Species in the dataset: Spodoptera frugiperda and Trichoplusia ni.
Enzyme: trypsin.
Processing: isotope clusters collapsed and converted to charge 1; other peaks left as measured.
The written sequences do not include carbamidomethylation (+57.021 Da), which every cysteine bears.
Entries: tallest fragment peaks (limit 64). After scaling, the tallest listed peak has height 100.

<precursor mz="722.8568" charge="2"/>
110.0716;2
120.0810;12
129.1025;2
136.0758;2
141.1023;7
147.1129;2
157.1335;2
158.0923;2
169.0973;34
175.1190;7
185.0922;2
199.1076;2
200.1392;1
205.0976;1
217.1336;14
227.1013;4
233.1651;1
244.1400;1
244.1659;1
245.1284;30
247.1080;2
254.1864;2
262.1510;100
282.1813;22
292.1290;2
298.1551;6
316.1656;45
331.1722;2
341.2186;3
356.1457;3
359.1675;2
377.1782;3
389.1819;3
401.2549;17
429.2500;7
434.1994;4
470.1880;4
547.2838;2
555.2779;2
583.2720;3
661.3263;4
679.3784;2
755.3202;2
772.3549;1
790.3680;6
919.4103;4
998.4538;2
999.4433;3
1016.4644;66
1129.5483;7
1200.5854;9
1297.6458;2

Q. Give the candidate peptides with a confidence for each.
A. FPALPEENIGN[+0.9840]SR (confidence 99%)

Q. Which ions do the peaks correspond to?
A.
immonium F	120.0810
PA-CO internal	141.1023
y1-NH3+	158.0923
PA internal	169.0973
y1+	175.1190
PE-CO internal	199.1076
a2+	217.1336
PE internal	227.1013
y2-H2O+	244.1400
b2+	245.1284
y2+	262.1510
PAL internal	282.1813
b3-H2O+	298.1551
b3+	316.1656
PEE internal	356.1457
y3-H2O+	359.1675
y3+	377.1782
a4+	401.2549
b4+	429.2500
y4+	434.1994
PEEN internal	470.1880
y5+	547.2838
PEENI internal	583.2720
y6+	661.3263
y7-H2O+	772.3549
y7+	790.3680
y8+	919.4103
y9-H2O+	998.4538
y9-NH3+	999.4433
y9+	1016.4644
y10+	1129.5483
y11+	1200.5854
y12+	1297.6458

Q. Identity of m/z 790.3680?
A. The identity of the m/z 790.3680 peak is y7+: the last 7 residues (ENIGNSR), charge 1+.

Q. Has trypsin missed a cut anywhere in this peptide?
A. Missed cleavages: none.

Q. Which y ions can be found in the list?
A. y1, y2, y3, y4, y5, y6, y7, y8, y9, y10, y11 and y12.